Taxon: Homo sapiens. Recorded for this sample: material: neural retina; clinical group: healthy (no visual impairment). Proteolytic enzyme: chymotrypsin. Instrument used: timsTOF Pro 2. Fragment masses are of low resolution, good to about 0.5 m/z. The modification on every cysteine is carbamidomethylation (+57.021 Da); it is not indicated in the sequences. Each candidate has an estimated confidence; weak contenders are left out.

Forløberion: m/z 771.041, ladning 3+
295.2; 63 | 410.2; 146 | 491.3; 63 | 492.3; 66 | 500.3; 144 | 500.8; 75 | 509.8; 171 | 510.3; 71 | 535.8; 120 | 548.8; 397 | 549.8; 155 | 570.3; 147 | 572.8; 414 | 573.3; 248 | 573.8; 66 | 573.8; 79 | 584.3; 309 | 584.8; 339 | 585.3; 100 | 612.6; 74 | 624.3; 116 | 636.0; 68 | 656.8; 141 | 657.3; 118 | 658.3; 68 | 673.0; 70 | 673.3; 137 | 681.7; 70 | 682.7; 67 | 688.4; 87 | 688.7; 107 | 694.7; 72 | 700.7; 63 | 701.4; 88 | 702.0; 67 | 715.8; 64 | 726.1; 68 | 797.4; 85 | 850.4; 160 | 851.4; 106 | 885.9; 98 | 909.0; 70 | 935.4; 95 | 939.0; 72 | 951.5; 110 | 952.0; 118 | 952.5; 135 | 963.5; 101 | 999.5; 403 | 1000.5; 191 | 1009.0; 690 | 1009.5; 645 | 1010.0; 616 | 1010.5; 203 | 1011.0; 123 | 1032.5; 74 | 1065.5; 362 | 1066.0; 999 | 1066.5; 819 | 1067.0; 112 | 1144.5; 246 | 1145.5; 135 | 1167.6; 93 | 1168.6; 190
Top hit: DINRLGQSDPAPLQHQMDIY
Est. probability: 0.90
Other candidates: none found
Molecular formula: C99H155N29O33S
Theoretical neutral mass: 2310.1063 Da
Explained intensity: 42%
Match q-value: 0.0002
From protein: Transketolase (TKT, P29401)
Precursor neutral mass: 2310.101 Da
What each peak is:
295.2; 63 (y2) | 410.2; 146 (y3) | 491.3; 63 (unassigned) | 492.3; 66 (unassigned) | 500.3; 144 (b9^2+) | 500.8; 75 (unassigned) | 509.8; 171 (unassigned) | 510.3; 71 (unassigned) | 535.8; 120 (unassigned) | 548.8; 397 (b10^2+) | 549.8; 155 (unassigned) | 570.3; 147 (unassigned) | 572.8; 414 (y9^2+) | 573.3; 248 (unassigned) | 573.8; 66 (unassigned) | 573.8; 79 (unassigned) | 584.3; 309 (b11^2+) | 584.8; 339 (unassigned) | 585.3; 100 (unassigned) | 612.6; 74 (unassigned) | 624.3; 116 (unassigned) | 636.0; 68 (unassigned) | 656.8; 141 (y11^2+) | 657.3; 118 (unassigned) | 658.3; 68 (unassigned) | 673.0; 70 (unassigned) | 673.3; 137 (b18^3+) | 681.7; 70 (unassigned) | 682.7; 67 (unassigned) | 688.4; 87 (unassigned) | 688.7; 107 (unassigned) | 694.7; 72 (unassigned) | 700.7; 63 (unassigned) | 701.4; 88 (unassigned) | 702.0; 67 (unassigned) | 715.8; 64 (unassigned) | 726.1; 68 (unassigned) | 797.4; 85 (b7) | 850.4; 160 (y15^2+) | 851.4; 106 (unassigned) | 885.9; 98 (b16^2+) | 909.0; 70 (unassigned) | 935.4; 95 (unassigned) | 939.0; 72 (unassigned) | 951.5; 110 (unassigned) | 952.0; 118 (b17^2+) | 952.5; 135 (unassigned) | 963.5; 101 (unassigned) | 999.5; 403 (b9) | 1000.5; 191 (b9 isotope) | 1009.0; 690 (b18^2+) | 1009.5; 645 (unassigned) | 1010.0; 616 (unassigned) | 1010.5; 203 (unassigned) | 1011.0; 123 (unassigned) | 1032.5; 74 (unassigned) | 1065.5; 362 (unassigned) | 1066.0; 999 (b19^2+) | 1066.5; 819 (unassigned) | 1067.0; 112 (unassigned) | 1144.5; 246 (y9) | 1145.5; 135 (y9 isotope) | 1167.6; 93 (b11) | 1168.6; 190 (unassigned)